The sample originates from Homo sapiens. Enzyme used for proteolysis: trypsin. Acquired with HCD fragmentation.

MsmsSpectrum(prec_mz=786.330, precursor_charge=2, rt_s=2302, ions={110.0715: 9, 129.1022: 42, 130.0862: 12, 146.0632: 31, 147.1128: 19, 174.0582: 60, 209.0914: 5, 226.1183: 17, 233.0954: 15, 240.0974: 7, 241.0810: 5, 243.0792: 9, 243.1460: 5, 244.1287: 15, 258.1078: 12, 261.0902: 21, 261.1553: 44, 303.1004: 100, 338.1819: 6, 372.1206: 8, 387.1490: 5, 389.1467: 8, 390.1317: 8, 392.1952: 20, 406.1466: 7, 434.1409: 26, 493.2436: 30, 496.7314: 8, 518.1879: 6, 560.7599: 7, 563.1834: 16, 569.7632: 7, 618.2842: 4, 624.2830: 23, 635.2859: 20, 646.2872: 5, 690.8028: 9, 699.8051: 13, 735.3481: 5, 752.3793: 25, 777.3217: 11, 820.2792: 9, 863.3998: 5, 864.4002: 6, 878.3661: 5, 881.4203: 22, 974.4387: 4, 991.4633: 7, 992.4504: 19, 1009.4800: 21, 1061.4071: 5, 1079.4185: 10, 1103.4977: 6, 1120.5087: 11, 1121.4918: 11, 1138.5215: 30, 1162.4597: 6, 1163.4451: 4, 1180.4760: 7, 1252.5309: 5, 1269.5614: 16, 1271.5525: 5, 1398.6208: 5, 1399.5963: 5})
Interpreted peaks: 147.1128 is y1 +K | 261.1553 is y2 +N | 392.1952 is y3 +M | 493.2436 is y4 +T | 624.2830 is y5 +M | 752.3793 is y6 +K | 881.4203 is y7 +E | 1009.4800 is y8 +Q | 1138.5215 is y9 +E | 569.7632 is y9²⁺ | 1269.5614 is y10 +M | 635.2859 is y10²⁺ | 699.8051 is y11²⁺ +E | 174.0582 is b1 +(ac)-M | 303.1004 is b2 +E | 434.1409 is b3 +M | 563.1834 is b4 +E | 820.2792 is b6 +QE | 1079.4185 is b8 +KM | 1180.4760 is b9 +T | 129.1022 is y1-H2O | 130.0862 is y1-NH3 | 243.1460 is y2-H2O | 244.1287 is y2-NH3 | 735.3481 is y6-NH3 | 864.4002 is y7-NH3 | 991.4633 is y8-H2O | 992.4504 is y8-NH3 | 496.7314 is y8-NH3²⁺ | 1120.5087 is y9-H2O | 1121.4918 is y9-NH3 | 560.7599 is y9-H2O²⁺ | 1252.5309 is y10-NH3 | 690.8028 is y11-H2O²⁺ | 1061.4071 is b8-H2O | 1162.4597 is b9-H2O | 1163.4451 is b9-NH3 | 146.0632 is a1 | 406.1466 is a3 | 777.3217 is p-H2O²⁺ | 233.0954 is int(MT) | 240.0974 is int(EQ-H2O) | 243.0792 is int(EM-H2O) | 258.1078 is int(EQ) | 261.0902 is int(EM) | 372.1206 is int(EME-H2O) | 387.1490 is int(EQE) | 389.1467 is int(MEQ) | 390.1317 is int(EME) | 518.1879 is int(EMEQ)
Leading candidate: (ac)-MEMEQEKMTMNK
Probability correct: 99%
Molecular formula: C62H106N16O23S4
Explained intensity: 91%
Cleavages seen: 11 of 11
Observed mass: 1570.645 Da
Stretches of unproven order: none